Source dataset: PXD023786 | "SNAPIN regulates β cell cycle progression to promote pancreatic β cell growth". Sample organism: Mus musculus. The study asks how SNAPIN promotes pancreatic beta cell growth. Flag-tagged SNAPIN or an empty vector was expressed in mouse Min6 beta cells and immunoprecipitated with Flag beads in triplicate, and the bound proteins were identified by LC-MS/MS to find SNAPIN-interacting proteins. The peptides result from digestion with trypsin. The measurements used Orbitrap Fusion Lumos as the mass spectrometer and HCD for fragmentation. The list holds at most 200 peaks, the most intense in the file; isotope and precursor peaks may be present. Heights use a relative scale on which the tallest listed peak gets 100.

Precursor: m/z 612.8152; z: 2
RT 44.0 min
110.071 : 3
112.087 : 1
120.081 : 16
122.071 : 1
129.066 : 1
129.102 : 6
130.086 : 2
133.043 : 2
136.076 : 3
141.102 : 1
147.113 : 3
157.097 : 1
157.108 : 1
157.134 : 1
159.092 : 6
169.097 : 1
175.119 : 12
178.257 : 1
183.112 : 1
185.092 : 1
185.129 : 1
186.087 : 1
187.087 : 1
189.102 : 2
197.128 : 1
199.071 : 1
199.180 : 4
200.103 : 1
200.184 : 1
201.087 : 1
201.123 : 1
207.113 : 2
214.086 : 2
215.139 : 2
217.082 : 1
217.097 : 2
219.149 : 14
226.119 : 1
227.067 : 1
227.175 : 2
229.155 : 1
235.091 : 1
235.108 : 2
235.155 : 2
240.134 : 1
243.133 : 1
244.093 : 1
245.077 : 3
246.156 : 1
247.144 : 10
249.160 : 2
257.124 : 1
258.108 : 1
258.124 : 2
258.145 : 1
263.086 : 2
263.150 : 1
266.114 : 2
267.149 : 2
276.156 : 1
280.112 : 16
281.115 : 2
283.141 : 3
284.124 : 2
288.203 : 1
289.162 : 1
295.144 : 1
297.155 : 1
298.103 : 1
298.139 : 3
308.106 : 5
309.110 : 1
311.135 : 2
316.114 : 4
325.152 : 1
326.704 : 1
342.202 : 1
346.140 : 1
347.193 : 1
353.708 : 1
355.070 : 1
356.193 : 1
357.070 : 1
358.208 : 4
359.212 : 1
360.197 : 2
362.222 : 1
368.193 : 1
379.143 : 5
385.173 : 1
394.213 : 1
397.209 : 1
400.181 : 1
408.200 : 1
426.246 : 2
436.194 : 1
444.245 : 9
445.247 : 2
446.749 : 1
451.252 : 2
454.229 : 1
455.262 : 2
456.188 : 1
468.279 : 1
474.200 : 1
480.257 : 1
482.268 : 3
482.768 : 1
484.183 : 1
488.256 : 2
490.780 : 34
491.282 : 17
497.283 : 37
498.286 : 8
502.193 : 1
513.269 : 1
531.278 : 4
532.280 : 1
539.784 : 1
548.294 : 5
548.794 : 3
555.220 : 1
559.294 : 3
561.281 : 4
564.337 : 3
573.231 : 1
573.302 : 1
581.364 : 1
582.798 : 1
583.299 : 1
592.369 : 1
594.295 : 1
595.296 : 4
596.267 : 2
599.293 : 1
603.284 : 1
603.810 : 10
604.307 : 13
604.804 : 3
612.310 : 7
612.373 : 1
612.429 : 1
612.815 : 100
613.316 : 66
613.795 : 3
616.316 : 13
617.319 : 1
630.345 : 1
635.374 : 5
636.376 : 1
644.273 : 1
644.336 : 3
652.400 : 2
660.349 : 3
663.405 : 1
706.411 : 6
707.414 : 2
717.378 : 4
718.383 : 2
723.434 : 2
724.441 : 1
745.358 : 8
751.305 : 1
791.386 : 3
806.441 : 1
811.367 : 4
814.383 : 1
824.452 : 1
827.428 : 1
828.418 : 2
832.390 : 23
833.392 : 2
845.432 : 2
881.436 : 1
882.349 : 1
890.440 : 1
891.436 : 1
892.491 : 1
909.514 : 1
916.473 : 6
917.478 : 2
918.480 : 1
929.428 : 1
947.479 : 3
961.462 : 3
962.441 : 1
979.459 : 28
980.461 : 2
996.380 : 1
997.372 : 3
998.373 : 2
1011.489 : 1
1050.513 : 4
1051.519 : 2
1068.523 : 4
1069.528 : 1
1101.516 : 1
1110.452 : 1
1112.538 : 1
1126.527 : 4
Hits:
- EDAWAALHRR, 99%
Mods: none
Molecular formula: C53H81N19O15
Theoretical neutral mass: 1223.6160 Da
Explained intensity: 44%
Protein: Dysbindin (Dtnbp1, Q91WZ8)
Taxon: Mus musculus
Labelled peaks: 110.071 = imm H, 112.087 = imm R-NH3, 157.108 = y1-H2O, 159.092 = imm W, 175.119 = y1, 217.082 = a2, 227.067 = b2-H2O, 245.077 = b2, 298.103 = b3-H2O, 316.114 = b3, 326.704 = y5^2, 353.708 = y6-NH3^2, 362.222 = y6^2, 446.749 = y7-NH3^2, 451.252 = y3-NH3, 455.262 = y7^2, 468.279 = y3, 474.200 = a4, 482.268 = y8-NH3^2, 482.768 = y8-NH3^2 iso1, 484.183 = b4-H2O, 490.780 = y8^2, 491.282 = y8^2 iso1, 502.193 = b4, 539.784 = y9-NH3^2, 548.294 = y9^2, 548.794 = y9^2 iso1, 555.220 = b5-H2O, 564.337 = y4-NH3, 573.231 = b5, 581.364 = y4, 603.810 = parent-H2O^2, 604.307 = parent-NH3^2, 604.804 = parent-NH3^2 iso1, 612.815 = parent^2, 613.316 = parent^2 iso1, 635.374 = y5-NH3, 636.376 = y5-NH3 iso1, 644.273 = b6, 652.400 = y5, 706.411 = y6-NH3, 707.414 = y6-NH3 iso1, 723.434 = y6, 724.441 = y6 iso1, 892.491 = y7-NH3, 909.514 = y7, 1050.513 = b9, 1051.519 = b9 iso1